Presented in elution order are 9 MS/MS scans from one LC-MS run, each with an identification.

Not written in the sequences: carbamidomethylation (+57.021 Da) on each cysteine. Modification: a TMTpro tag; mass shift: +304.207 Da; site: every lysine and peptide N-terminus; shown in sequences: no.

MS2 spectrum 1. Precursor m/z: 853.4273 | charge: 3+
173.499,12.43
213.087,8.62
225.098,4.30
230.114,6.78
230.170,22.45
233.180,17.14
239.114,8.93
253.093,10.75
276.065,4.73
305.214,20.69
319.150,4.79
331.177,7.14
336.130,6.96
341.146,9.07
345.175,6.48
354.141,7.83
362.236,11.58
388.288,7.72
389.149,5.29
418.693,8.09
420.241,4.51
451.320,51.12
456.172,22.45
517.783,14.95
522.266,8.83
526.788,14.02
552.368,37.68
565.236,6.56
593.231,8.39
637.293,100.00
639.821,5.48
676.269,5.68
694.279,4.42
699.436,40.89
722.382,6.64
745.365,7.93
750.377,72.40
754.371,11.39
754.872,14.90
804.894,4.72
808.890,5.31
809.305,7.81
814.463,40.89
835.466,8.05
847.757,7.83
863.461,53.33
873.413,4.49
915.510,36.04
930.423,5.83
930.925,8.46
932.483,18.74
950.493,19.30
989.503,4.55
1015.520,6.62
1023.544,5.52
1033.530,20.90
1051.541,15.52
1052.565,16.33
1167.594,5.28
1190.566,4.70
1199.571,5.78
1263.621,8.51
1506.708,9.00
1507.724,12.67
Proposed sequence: GCDLISTPDQDHTDFTK (prob. 0.99)
Fragment annotation: int. PD at 213.09; int. DH-CO at 225.10; int. HT at 239.11; int. DH at 253.09; int. CD at 276.07; whole tag at 305.21; int. DHT-H2O at 336.13; int. PDQ at 341.15; int. DHT at 354.14; b1 at 362.24; int. CDL at 389.15; y1 at 451.32; int. PDQD at 456.17; y6-H2O++ at 517.78; b2 at 522.27; y6++ at 526.79; y2 at 552.37; int. PDQDH at 593.23; b3 at 637.29; y8-NH3++ at 639.82; int. PDQDHT at 694.28; y3 at 699.44; a4 at 722.38; y10-H2O++ at 745.37; b4 at 750.38; y10++ at 754.37; y10++ isotope at 754.87; y11++ at 804.89; y4 at 814.46; a5 at 835.47; precursor-NH3+++ at 847.76; b5 at 863.46; y5 at 915.51; b14++ at 930.42; b14++ isotope at 930.93; b6-H2O at 932.48; b6 at 950.49; a7 at 1023.54; b7-H2O at 1033.53; b7 at 1051.54; y6 at 1052.57; y7 at 1167.59; b9 at 1263.62; b11 at 1506.71; y10 at 1507.72

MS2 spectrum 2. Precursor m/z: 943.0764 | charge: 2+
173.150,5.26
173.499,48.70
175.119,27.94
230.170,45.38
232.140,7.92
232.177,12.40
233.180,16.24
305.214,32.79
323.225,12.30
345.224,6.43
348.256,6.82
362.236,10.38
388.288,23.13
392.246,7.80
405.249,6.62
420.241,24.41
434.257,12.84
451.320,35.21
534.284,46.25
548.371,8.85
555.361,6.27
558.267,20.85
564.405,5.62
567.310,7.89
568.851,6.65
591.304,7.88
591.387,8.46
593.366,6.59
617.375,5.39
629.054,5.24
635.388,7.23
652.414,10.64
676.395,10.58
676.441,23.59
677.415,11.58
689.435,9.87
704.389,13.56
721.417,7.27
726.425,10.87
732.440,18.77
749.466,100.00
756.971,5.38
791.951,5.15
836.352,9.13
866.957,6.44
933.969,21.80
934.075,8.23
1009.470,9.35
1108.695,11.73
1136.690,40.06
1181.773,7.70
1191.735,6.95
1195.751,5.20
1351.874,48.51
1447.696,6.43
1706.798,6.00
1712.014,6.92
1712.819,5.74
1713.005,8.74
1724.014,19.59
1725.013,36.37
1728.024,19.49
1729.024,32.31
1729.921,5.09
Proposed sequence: GGDGLKPPPIIGR (prob. 0.99)
Fragment annotation: y1 at 175.12; y2 at 232.14; whole tag at 305.21; y3 at 345.22; b1 at 362.24; int. PPPI at 405.25; b3 at 534.28; y5 at 555.36; b6++ at 568.85; b4 at 591.30; y8++ at 591.39; b7++ at 617.38; y6-NH3 at 635.39; y6 at 652.41; a5 at 676.40; y10++ at 676.44; b5 at 704.39; y7-NH3 at 732.44; y7 at 749.47; precursor-H2O++ at 934.08; a6 at 1108.70; b6 at 1136.69; y8 at 1181.77; y10 at 1351.87

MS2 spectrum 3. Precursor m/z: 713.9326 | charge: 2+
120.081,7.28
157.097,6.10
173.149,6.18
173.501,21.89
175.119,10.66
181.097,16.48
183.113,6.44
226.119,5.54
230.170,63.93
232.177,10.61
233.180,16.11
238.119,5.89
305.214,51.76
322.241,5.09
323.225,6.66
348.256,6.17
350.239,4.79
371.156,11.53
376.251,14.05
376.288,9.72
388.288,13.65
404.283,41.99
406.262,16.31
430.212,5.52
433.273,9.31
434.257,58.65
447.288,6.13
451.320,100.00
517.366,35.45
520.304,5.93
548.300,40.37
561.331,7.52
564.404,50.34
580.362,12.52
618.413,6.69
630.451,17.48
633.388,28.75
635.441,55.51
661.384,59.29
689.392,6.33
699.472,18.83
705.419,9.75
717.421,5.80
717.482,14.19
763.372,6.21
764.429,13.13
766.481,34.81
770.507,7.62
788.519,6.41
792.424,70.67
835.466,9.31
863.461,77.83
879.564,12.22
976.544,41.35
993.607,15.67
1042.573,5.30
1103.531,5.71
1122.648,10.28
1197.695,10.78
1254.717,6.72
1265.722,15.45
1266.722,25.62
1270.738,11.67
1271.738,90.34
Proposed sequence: ENLMALK (prob. 0.99)
Fragment annotation: whole tag at 305.21; a1 at 406.26; int. NLMA at 430.21; b1 at 434.26; y1 at 451.32; a2 at 520.30; b2 at 548.30; y2 at 564.40; y3-NH3 at 618.41; a3 at 633.39; y3 at 635.44; b3 at 661.38; precursor-NH3++ at 705.42; a4 at 764.43; y4 at 766.48; b4 at 792.42; a5 at 835.47; b5 at 863.46; y5 at 879.56; b6 at 976.54; y6 at 993.61

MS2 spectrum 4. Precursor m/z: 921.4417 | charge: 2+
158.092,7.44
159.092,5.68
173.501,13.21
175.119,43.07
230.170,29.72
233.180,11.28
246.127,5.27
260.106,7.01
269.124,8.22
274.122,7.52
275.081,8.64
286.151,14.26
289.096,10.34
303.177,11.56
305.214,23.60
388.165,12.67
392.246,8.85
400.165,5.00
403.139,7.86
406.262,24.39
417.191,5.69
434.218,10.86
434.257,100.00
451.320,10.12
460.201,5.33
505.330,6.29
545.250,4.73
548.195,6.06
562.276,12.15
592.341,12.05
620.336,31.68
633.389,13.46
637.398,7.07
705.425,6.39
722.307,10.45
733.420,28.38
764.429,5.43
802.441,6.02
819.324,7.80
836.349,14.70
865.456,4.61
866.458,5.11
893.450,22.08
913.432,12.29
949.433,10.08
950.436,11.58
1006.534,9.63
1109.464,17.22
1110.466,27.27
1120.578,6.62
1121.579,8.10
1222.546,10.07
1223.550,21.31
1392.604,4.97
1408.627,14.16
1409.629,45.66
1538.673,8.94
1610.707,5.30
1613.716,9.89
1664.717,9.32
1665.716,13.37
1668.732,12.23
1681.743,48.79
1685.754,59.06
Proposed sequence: EWLCLNCQMQR (prob. 0.99)
Fragment annotation: y1-NH3 at 158.09; Imm-W at 159.09; y1 at 175.12; int. LC-CO at 246.13; int. QM at 260.11; int. LC at 274.12; int. NC at 275.08; y2-NH3 at 286.15; int. CQ at 289.10; y2 at 303.18; whole tag at 305.21; int. CLN at 388.17; int. NCQ at 403.14; a1 at 406.26; y3-NH3 at 417.19; y3 at 434.22; b1 at 434.26; int. WLC at 460.20; y4-NH3 at 545.25; int. CLNC at 548.20; y4 at 562.28; a2 at 592.34; b2 at 620.34; a3 at 705.43; y5 at 722.31; b3 at 733.42; y6-NH3 at 819.32; y6 at 836.35; a4 at 865.46; a4 isotope at 866.46; b4 at 893.45; y7 at 949.43; y7 isotope at 950.44; b5 at 1006.53; y8 at 1109.46; b6 at 1120.58; b6 isotope at 1121.58; y9 at 1222.55; y10 at 1408.63

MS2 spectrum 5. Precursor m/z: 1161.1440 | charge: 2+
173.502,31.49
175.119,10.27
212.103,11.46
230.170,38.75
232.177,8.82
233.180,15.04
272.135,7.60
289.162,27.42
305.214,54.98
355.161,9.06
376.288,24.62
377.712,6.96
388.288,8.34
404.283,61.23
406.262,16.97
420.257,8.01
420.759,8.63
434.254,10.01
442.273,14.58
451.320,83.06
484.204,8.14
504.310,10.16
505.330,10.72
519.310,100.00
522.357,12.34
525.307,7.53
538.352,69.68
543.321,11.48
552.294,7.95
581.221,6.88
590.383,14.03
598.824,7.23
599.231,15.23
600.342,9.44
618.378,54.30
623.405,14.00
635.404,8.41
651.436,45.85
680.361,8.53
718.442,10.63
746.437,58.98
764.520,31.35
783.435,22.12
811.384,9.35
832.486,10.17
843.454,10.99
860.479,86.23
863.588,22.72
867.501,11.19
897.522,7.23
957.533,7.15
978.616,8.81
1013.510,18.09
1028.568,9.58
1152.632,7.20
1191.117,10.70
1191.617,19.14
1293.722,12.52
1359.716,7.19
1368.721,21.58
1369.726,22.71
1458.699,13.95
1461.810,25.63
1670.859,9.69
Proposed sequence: VDVQNPAGEEDVLLSK (prob. 0.99)
Fragment annotation: int. NP at 212.10; whole tag at 305.21; int. PAGE at 355.16; a1 at 376.29; b1 at 404.28; y1 at 451.32; int. PAGEE at 484.20; b2 at 519.31; y2 at 538.35; a3 at 590.38; int. PAGEED at 599.23; b3 at 618.38; y3 at 651.44; a4 at 718.44; b4 at 746.44; y4 at 764.52; a5 at 832.49; b5-NH3 at 843.45; b5 at 860.48; y5 at 863.59; b6 at 957.53; y6 at 978.62; b7 at 1028.57; precursor-NH3++ at 1152.63; y9 at 1293.72; b11 at 1458.70; y11 at 1461.81; b13 at 1670.86

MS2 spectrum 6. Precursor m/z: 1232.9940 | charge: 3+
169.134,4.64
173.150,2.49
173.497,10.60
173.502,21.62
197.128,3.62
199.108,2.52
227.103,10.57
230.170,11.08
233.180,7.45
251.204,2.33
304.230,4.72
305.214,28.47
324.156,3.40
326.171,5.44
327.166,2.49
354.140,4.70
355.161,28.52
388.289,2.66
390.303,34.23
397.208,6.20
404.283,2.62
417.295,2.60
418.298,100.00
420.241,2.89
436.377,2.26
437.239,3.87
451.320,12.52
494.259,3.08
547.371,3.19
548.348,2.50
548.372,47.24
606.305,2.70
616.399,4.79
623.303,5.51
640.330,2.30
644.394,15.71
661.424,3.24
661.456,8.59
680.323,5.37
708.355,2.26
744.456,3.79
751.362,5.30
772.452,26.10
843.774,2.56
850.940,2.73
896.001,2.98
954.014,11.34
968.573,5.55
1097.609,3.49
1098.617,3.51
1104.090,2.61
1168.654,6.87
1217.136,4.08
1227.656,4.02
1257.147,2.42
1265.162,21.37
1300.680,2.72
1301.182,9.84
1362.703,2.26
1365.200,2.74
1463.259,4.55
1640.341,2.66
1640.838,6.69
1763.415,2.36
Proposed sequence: LPEQPVEAPPEIADSSMTRPQESLELPK (prob. 0.90)
Fragment annotation: int. PV-CO at 169.13; int. PV at 197.13; int. PE-CO at 199.11; int. PE at 227.10; whole tag at 305.21; int. PPE at 324.16; int. PVE at 326.17; int. PEQ at 355.16; a1 at 390.30; int. PVEA at 397.21; b1 at 418.30; int. PPEI at 437.24; y1 at 451.32; int. PVEAP at 494.26; y2 at 548.37; a3 at 616.40; int. PPEIAD at 623.30; b3 at 644.39; y3 at 661.46; int. PEQPVE at 680.32; a4 at 744.46; b4 at 772.45; y14++ at 954.01; b6 at 968.57; b7 at 1097.61; b7 isotope at 1098.62; b8 at 1168.65; y20++ at 1265.16; y21++ at 1300.68; y22++ at 1365.20; y24++ at 1463.26; y27++ at 1640.34; y27++ isotope at 1640.84

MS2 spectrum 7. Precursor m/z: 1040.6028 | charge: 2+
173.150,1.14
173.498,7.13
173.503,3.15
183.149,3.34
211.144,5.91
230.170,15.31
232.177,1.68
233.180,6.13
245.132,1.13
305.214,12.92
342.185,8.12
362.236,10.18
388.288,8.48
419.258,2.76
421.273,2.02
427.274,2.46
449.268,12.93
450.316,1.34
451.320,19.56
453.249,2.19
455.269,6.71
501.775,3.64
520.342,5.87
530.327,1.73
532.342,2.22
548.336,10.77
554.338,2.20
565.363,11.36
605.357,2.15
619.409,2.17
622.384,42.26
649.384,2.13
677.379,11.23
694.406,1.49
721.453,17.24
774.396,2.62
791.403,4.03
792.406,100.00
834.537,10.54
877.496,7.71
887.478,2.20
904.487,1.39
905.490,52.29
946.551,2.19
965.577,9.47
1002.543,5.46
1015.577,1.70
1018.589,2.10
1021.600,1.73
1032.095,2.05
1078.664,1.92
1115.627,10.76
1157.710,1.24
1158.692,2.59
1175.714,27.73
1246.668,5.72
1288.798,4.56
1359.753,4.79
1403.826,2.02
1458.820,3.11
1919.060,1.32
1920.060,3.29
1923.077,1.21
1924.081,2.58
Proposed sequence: GSVEDIPIMLVGNK (prob. 0.99)
Fragment annotation: int. IP-CO at 183.15; int. IP at 211.14; int. IM at 245.13; whole tag at 305.21; int. PIM at 342.19; b1 at 362.24; a2 at 421.27; b2 at 449.27; y1 at 451.32; int. IPIM at 455.27; a3 at 520.34; b3-H2O at 530.33; b3 at 548.34; int. PIMLV at 554.34; y2 at 565.36; y3-NH3 at 605.36; y3 at 622.38; a4 at 649.38; b4 at 677.38; y4 at 721.45; b5-H2O at 774.40; b5 at 792.41; y5 at 834.54; a6 at 877.50; b6-H2O at 887.48; b6 at 905.49; y6 at 965.58; b7 at 1002.54; precursor-NH3++ at 1032.10; y7 at 1078.66; b8 at 1115.63; y8-NH3 at 1158.69; y8 at 1175.71; b9 at 1246.67; y9 at 1288.80; b10 at 1359.75; y10 at 1403.83; b11 at 1458.82

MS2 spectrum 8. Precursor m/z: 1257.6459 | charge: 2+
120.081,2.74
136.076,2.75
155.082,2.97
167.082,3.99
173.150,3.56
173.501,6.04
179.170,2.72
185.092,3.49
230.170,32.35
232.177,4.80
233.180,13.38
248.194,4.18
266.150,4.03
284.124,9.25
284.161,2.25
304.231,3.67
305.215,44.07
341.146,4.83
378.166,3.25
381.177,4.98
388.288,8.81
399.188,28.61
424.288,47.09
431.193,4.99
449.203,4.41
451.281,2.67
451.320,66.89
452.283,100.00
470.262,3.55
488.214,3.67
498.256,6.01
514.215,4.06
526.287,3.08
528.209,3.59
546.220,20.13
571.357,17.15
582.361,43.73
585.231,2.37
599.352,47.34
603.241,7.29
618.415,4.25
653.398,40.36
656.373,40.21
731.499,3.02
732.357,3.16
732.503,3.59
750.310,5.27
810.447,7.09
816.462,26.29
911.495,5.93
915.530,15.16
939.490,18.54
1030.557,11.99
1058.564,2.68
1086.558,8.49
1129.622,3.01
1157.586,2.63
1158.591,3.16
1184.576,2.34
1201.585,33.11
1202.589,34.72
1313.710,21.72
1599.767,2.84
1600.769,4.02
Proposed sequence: FFGPGEFDPSVDVYAMK (prob. 0.99)
Fragment annotation: Imm-F at 120.08; Imm-Y at 136.08; int. GP at 155.08; int. PS-H2O at 167.08; int. PS at 185.09; int. PSV-H2O at 266.15; int. PGE at 284.12; int. PSV at 284.16; whole tag at 305.22; int. GPGE at 341.15; int. DVY at 378.17; int. DPSV at 399.19; a1 at 424.29; int. PGEF at 431.19; int. DVYA at 449.20; y1 at 451.32; b1 at 452.28; int. PSVDV at 498.26; int. PGEFD at 546.22; a2 at 571.36; y2 at 582.36; b2 at 599.35; y3 at 653.40; b3 at 656.37; b5 at 810.45; y4 at 816.46; a6 at 911.50; y5 at 915.53; b6 at 939.49; y6 at 1030.56; a7 at 1058.56; b7 at 1086.56; y7 at 1129.62; b8 at 1201.59; b8 isotope at 1202.59; y9 at 1313.71; b12 at 1599.77; b12 isotope at 1600.77

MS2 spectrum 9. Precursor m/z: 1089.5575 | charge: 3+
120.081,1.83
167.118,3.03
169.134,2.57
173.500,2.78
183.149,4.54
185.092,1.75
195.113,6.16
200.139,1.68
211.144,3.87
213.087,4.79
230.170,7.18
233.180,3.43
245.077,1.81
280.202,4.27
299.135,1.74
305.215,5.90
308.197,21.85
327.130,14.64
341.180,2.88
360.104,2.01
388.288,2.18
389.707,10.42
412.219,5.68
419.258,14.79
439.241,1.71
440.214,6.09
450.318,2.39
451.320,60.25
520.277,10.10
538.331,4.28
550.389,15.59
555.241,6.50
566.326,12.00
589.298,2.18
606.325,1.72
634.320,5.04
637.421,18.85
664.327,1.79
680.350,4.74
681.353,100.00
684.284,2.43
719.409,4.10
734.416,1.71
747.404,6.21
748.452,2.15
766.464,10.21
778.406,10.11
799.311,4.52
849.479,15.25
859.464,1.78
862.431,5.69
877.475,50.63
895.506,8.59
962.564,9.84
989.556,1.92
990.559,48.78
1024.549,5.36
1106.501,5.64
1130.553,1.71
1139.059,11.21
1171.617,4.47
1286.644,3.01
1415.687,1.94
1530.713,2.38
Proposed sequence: NFDPVLPPLPDNIDEDFEEESVK (prob. 0.99)
Fragment annotation: Imm-F at 120.08; int. PP-CO at 167.12; int. LP-CO at 183.15; int. DP-CO at 185.09; int. PP at 195.11; int. LP at 211.14; int. DP at 213.09; int. DE at 245.08; whole tag at 305.22; int. LPP at 308.20; int. PDN at 327.13; int. DED at 360.10; b1 at 419.26; int. LPDN at 440.21; y1 at 451.32; int. PPLPD at 520.28; a2 at 538.33; y2 at 550.39; int. PDNID at 555.24; b2 at 566.33; int. PPLPDN at 634.32; y3 at 637.42; b3-NH3 at 664.33; b3 at 681.35; int. PDNIDE at 684.28; y4-H2O at 748.45; y4 at 766.46; b4 at 778.41; a5 at 849.48; b5-H2O at 859.46; b5 at 877.48; y5 at 895.51; a6 at 962.56; b6 at 990.56; y6 at 1024.55; y17-NH3++ at 1130.55; y17++ at 1139.06; y7 at 1171.62; y8 at 1286.64; y9 at 1415.69; y10 at 1530.71

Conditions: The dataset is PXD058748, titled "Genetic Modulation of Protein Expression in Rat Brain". The origin of the sample is Rattus norvegicus. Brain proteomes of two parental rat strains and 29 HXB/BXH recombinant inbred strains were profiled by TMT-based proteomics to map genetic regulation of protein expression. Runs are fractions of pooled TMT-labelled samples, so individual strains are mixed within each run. Experimental condition: material: whole brain. The proteins underwent trypsin digestion. Peptides were fragmented with HCD and the spectra were recorded on Orbitrap Fusion.